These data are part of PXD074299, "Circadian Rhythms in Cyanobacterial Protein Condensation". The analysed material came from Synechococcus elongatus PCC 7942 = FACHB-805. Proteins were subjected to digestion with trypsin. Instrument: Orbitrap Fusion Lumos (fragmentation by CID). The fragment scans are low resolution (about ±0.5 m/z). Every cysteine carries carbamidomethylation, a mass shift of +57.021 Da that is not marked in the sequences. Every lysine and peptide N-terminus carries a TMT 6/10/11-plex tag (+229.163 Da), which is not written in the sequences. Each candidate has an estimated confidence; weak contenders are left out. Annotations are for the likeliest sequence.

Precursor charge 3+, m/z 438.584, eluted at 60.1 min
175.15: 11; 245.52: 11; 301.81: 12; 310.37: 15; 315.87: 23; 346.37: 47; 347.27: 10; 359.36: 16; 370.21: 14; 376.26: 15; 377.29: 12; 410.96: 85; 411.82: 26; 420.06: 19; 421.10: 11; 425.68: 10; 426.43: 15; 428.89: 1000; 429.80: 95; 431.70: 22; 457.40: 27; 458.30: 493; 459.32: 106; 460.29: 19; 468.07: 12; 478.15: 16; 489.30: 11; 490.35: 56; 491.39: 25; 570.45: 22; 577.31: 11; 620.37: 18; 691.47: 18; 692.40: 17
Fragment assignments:
315.87  y5^2
428.89  y7^2
458.30  b2
459.32  b2 iso1
570.45  b8^2
Top hit: IDPERDALR (confidence 95%)
Modified residues: only the fixed ones; Monoisotopic mass: 1312.7302 Da; Backbone bonds with an ion: 3 of 8